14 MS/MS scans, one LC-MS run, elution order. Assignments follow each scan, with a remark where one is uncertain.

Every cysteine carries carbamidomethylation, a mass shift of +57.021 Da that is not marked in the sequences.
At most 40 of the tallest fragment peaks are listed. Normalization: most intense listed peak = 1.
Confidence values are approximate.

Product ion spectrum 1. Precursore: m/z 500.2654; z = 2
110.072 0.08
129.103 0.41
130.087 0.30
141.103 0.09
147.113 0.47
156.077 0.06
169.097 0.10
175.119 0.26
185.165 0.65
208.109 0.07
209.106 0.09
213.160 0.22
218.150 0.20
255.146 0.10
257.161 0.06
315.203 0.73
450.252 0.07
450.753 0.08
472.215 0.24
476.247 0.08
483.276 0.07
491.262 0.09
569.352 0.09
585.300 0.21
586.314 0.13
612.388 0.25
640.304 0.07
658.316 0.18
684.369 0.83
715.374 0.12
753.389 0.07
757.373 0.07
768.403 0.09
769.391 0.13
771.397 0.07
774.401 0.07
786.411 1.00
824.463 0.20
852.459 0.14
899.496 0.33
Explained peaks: y1+ (147.113) | y1-H2O+ (129.103) | y1-NH3+ (130.087) | precursor-H2O++ (491.262) | y5+ (476.247) | y8+ (774.401) | b2-H2O+ (208.109) | y8-NH3+ (757.373) | y2-H2O+ (257.161)
Peptide call: QPANLSGGQK (0.90)
PTMs: none | Monoisotopic mass: 998.5145 Da | Backbone bonds with an ion: 3 of 9
Probably mixed in: VLAERDPAK/2 at m/z 499.79, with b2+ (213.160) | y2+ (218.150) | y3+ (315.203) | b6+ (684.369) | y6+ (715.374) | y7+ (786.411) | b8+ (852.459) | y8+ (899.496)

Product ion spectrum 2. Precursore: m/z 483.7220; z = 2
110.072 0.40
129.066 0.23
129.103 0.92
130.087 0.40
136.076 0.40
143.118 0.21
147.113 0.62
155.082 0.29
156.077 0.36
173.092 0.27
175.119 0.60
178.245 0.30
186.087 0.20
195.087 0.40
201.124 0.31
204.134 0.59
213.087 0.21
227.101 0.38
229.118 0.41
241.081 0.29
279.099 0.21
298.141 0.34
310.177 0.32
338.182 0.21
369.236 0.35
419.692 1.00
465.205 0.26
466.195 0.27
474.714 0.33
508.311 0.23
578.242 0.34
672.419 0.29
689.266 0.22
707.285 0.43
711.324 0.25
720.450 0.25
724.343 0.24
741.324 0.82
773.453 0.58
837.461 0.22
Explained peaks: y8++ (419.692) | y1-H2O+ (129.103) | y7+ (741.324) | y1+ (147.113) | y2+ (204.134) | y1-NH3+ (130.087) | imm. Y (136.076) | precursor-H2O++ (474.714) | b2+ (129.066)
Peptide call: AGPGGYMEGK (0.90)
PTMs: none | Monoisotopic mass: 965.4277 Da | Backbone bonds with an ion: 4 of 9

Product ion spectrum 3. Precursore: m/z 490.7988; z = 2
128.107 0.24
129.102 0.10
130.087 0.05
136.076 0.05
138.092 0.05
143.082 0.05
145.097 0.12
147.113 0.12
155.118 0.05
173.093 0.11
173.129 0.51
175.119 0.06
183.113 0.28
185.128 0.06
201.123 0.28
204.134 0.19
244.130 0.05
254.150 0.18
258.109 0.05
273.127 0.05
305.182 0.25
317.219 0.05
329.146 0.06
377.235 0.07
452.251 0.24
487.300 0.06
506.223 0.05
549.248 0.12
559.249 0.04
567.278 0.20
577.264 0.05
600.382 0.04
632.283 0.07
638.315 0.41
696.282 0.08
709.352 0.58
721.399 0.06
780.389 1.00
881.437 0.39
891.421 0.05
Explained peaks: y1+ (147.113) | y1-H2O+ (129.102) | y7++ (377.235) | b8+ (721.399) | y1-NH3+ (130.087)
Peptide call: GGIHVSAVLK (0.90)
PTMs: none | Monoisotopic mass: 979.5815 Da | Backbone bonds with an ion: 3 of 9
Probably mixed in: VTAAADFTGK/2 at m/z 490.76, with b2+ (201.123) | y2+ (204.134) | y3+ (305.182) | y4+ (452.251) | y5+ (567.278) | y6+ (638.315) | y7+ (709.352) | y8+ (780.389) | y9+ (881.437)

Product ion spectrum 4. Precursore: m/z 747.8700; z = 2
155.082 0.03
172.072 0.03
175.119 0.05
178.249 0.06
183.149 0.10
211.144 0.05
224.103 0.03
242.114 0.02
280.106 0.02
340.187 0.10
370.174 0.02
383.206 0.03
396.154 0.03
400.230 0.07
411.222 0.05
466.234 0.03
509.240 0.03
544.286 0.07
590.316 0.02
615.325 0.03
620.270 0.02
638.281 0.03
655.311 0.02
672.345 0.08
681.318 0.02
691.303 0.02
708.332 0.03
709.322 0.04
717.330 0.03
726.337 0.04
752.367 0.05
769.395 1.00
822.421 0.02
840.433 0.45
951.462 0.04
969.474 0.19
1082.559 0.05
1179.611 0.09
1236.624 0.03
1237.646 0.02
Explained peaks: y9+ (769.395) | y10+ (840.433) | y11+ (969.474) | int PLE (340.187) | int PL-CO (183.149) | y13+ (1179.611) | y8+ (672.345) | y6+ (544.286) | y4+ (400.230) | y9-NH3+ (752.367) | y1+ (175.119) | y12+ (1082.559) | int PLEA (411.222) | int PL (211.144) | b8-NH3+ (709.322) | b11+ (951.462) | b8+ (726.337) | b6-NH3+ (509.240) | int GP (155.082) | y7+ (615.325) | b8-H2O+ (708.332) | int SGP-H2O (224.103) | y14+ (1236.624) | b2+ (172.072) | b7-NH3+ (638.281) | y4-NH3+ (383.206) | b5-NH3+ (396.154) | int SGP (242.114) | y10-H2O+ (822.421) | y13++ (590.316) | int PGAGS (370.174) | b7+ (655.311)
Peptide call: GNSGPLEAPGAGSPAGR (0.99)
PTMs: none | Monoisotopic mass: 1493.7223 Da | Backbone bonds with an ion: 12 of 16

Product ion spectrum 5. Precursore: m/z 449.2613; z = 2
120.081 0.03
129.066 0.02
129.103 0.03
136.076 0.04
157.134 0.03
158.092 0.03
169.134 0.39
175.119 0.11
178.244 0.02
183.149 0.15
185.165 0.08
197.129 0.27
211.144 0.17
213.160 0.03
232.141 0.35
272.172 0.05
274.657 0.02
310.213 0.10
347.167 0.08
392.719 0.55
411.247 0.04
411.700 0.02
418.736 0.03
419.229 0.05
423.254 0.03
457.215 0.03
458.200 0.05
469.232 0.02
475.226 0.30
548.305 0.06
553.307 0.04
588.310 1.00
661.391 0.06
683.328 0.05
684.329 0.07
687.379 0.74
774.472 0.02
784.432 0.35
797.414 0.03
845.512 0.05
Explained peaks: y5+ (588.310) | y6+ (687.379) | y7++ (392.719) | int PV-CO (169.134) | y7+ (784.432) | y2+ (232.141) | y4+ (475.226) | int PV (197.129) | b2+ (211.144) | a2+ (183.149) | y1+ (175.119) | b3+ (310.213) | y3+ (347.167) | int VI-CO (185.165) | y4-NH3+ (458.200) | y4-H2O+ (457.215) | int VI (213.160) | y1-NH3+ (158.092)
Peptide call: LPVIQDGR (0.50); LPVLQDGR (0.50)
Probably mixed in: AGQEIAILHVHR/3 at m/z 448.59, with b2+ (129.066) | y3+ (411.247) | y4+ (548.305) | y5+ (661.391) | y6+ (774.472) | y7+ (845.512)

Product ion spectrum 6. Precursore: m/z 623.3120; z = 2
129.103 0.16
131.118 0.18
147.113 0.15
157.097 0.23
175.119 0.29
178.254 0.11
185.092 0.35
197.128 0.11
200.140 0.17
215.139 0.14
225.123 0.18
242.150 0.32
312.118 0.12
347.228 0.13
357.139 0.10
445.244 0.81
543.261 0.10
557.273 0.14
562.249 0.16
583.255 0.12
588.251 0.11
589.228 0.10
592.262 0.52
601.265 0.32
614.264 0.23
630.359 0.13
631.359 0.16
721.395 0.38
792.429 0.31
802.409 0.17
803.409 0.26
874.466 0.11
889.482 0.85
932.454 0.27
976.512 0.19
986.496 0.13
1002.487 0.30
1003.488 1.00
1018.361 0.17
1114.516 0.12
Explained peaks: y9+ (889.482) | y9++ (445.244) | y7+ (721.395) | y8+ (792.429) | y10+ (976.512) | y1-H2O+ (129.103) | y1+ (147.113) | y3+ (347.228) | int PAGSMV (543.261) | b4+ (357.139)
Peptide call: GDPSPAGSMVTVK (0.99)
PTMs: none | Monoisotopic mass: 1244.6071 Da | Backbone bonds with an ion: 6 of 12

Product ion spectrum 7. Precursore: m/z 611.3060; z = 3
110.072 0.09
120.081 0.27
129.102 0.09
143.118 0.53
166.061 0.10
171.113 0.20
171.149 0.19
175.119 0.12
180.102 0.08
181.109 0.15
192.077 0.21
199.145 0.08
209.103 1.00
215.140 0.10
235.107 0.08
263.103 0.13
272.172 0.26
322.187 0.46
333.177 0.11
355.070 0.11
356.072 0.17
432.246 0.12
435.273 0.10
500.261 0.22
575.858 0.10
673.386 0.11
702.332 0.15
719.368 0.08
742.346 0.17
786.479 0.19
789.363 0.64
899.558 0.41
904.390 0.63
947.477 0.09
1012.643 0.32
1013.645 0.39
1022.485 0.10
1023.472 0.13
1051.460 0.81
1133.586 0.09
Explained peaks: -
Peptide call: none found
Several fragments fit a peptide of similar m/z: AHIIILQVGEK/2 at m/z 610.87, with b2+ (209.103) | b3+ (322.187) | y3+ (333.177) | y4+ (432.246) | b4+ (435.273) | y6+ (673.386) | y8+ (899.558) | y9+ (1012.643)

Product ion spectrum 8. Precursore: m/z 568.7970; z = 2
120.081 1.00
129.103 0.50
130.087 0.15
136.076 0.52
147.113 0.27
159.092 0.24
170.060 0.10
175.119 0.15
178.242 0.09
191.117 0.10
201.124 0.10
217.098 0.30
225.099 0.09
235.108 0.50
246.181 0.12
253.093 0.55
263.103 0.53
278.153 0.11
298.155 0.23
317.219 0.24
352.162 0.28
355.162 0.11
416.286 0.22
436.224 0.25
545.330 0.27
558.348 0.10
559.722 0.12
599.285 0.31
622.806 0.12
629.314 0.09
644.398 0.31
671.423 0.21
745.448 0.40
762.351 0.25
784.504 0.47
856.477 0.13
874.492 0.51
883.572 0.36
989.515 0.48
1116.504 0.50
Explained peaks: imm. F (120.081) | b2+ (263.103) | y8+ (874.492) | a2+ (235.108) | y1-H2O+ (129.103) | y9+ (989.515) | y7+ (745.448) | y6+ (644.398) | y1+ (147.113) | y5+ (545.330) | y3+ (317.219) | y4+ (416.286) | y1-NH3+ (130.087) | y8-H2O+ (856.477) | y2+ (246.181) | int TV (201.124)
Peptide call: FDETVEVAVK (0.99)
PTMs: none | Monoisotopic mass: 1135.5761 Da | Backbone bonds with an ion: 9 of 9
Probably mixed in: DHVLLQAIAR/2 at m/z 568.33, with y1+ (175.119) | b2+ (253.093) | b3+ (352.162) | y6+ (671.423) | y7+ (784.504) | y8+ (883.572)

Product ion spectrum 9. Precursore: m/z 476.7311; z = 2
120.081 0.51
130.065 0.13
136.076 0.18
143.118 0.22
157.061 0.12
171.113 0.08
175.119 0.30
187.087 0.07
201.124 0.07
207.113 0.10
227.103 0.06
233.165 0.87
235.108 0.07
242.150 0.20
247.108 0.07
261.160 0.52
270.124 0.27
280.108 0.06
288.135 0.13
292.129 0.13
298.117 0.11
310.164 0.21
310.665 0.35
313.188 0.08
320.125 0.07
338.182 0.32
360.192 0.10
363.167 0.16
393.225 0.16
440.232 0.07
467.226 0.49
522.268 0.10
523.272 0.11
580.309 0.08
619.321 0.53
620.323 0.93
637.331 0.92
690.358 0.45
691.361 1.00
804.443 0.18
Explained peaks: y5+ (637.331) | y5-H2O+ (619.321) | y3+ (467.226) | y2+ (338.182) | y1+ (175.119) | y5-H2O++ (310.164) | imm. Y (136.076) | a2+ (288.135) | b2-H2O+ (298.117) | y4+ (580.309)
Peptide call: EWGIEYR (0.99)
PTMs: none | Monoisotopic mass: 951.4450 Da | Backbone bonds with an ion: 5 of 6

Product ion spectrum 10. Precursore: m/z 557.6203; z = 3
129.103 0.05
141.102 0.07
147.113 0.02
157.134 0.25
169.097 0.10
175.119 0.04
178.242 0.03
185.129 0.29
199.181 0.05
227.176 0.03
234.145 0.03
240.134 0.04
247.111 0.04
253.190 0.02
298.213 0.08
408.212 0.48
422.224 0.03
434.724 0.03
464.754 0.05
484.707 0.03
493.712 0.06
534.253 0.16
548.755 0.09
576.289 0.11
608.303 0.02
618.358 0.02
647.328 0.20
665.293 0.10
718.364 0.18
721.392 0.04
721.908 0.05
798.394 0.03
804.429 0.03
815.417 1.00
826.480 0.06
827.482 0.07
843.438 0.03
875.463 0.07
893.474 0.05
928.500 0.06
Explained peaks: y6+ (534.253) | y7+ (665.293) | b8-H2O+ (875.463) | b8+ (893.474) | y1-H2O+ (129.103) | b4++ (240.134) | b6+ (721.392) | b7-H2O+ (804.429) | y2+ (234.145) | b5+ (608.303) | y1+ (147.113)
Peptide call: IVHEELTALMGGGESK (0.90)
PTMs: none | Monoisotopic mass: 1669.8345 Da | Backbone bonds with an ion: 8 of 15
Probably mixed in: AIIPAAGWGTR/2 at m/z 556.82, with y1+ (175.119) | b2+ (185.129) | b3+ (298.213) | y5+ (576.289) | y6+ (647.328) | y7+ (718.364) | y8+ (815.417) | y9+ (928.500)

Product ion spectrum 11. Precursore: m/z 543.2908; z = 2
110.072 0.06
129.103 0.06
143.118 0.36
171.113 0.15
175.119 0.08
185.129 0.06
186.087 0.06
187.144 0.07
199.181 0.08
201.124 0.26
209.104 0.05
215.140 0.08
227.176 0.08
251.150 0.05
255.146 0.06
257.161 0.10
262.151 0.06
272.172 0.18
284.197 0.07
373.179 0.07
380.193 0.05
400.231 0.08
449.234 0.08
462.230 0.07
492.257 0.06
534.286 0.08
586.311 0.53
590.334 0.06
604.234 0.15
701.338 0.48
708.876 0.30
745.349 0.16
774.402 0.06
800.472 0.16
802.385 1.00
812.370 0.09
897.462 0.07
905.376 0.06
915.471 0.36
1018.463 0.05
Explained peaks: y6+ (802.385) | y4+ (586.311) | y5+ (701.338) | y7+ (915.471) | a2+ (143.118) | y2+ (272.172) | b2+ (171.113) | y7-H2O++ (449.234) | int LL (227.176) | int LT (215.140) | precursor-H2O++ (534.286) | int LL-CO (199.181) | y1+ (175.119) | y3+ (400.231) | b3+ (284.197) | int LT-CO (187.144) | y7-H2O+ (897.462) | y2-NH3+ (255.146)
Peptide call: GLLTDWQPR (0.99)
PTMs: none | Monoisotopic mass: 1084.5665 Da | Backbone bonds with an ion: 7 of 8

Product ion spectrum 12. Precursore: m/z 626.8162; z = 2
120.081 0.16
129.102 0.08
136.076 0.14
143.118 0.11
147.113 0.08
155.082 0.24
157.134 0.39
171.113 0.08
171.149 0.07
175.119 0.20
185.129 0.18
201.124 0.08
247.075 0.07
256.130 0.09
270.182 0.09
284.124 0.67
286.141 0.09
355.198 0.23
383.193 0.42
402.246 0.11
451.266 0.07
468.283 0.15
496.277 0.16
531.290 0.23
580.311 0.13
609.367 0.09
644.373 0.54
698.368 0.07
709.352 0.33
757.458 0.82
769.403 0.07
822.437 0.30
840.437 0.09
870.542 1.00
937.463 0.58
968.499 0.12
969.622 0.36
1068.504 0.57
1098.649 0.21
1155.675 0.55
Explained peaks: y7+ (937.463) | y8+ (1068.504) | a2+ (157.134) | y5+ (709.352) | y6+ (822.437) | y1+ (175.119) | b2+ (185.129) | imm. Y (136.076) | y4+ (580.311) | y3+ (451.266)
Peptide call: ALMDIEEIYR (0.99)
PTMs: none | Monoisotopic mass: 1251.6169 Da | Backbone bonds with an ion: 7 of 9

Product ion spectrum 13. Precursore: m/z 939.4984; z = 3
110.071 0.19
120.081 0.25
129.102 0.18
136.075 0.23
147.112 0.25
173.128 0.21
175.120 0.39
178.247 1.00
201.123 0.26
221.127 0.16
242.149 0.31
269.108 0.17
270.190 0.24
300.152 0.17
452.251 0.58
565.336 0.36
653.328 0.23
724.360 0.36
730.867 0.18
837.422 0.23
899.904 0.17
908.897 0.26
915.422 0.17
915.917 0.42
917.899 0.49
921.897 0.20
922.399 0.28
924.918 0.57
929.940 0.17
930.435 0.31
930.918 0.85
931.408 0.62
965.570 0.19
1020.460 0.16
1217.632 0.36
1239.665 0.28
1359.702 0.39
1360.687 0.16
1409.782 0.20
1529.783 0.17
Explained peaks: b3-H2O++ (175.120) | y6+ (724.360) | b5+ (565.336) | y1+ (147.112) | b2+ (270.190) | y5+ (653.328) | imm. Y (136.075) | b9+ (965.570) | y1-H2O+ (129.102)
Peptide call: RLPPTSLSLQSLQDNTVEIAYQQSK (0.90)
PTMs: none | Monoisotopic mass: 2815.4716 Da | Backbone bonds with an ion: 6 of 24

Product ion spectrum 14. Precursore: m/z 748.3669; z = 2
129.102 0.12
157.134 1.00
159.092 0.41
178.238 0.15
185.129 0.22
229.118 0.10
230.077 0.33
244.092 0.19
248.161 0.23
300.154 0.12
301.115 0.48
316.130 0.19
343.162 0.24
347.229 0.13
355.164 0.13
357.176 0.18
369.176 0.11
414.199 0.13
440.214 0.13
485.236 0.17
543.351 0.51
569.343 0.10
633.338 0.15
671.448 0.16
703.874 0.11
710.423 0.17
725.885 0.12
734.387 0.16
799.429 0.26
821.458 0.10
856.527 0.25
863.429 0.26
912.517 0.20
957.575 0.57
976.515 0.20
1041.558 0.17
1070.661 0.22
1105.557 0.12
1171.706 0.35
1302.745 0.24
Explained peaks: imm. W (159.092) | y7-CH4SO+ (799.429) | y7+ (863.429) | y8-CH4SO+ (912.517) | y8+ (976.515) | y9-CH4SO+ (1041.558) | y6+ (734.387) | y5+ (633.338) | y9+ (1105.557) | y5-CH4SO+ (569.343)
Peptide call: GFWEIETPM(+15.99)LTR (0.90)
PTMs: oxidation on M9 | Monoisotopic mass: 1494.7177 Da | Backbone bonds with an ion: 5 of 11
Probably mixed in: AIDNAVQDLMTITGQKPVVTK/3 at m/z 748.08, with b2+ (185.129) | y2+ (248.161) | b3+ (300.154) | y3+ (347.229) | b4+ (414.199) | b5+ (485.236) | y5+ (543.351) | y6+ (671.448) | y8+ (856.527) | y9+ (957.575) | y10+ (1070.661) | y11+ (1171.706) | y12+ (1302.745)

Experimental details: Taxonomy: Moorella thermoacetica ATCC 39073. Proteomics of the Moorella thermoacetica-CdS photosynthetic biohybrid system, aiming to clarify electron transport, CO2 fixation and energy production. Recorded for this sample: strain: ATCC 39073. Enzyme used for proteolysis: trypsin. The measurements used Orbitrap Fusion Lumos as the mass spectrometer and HCD for fragmentation.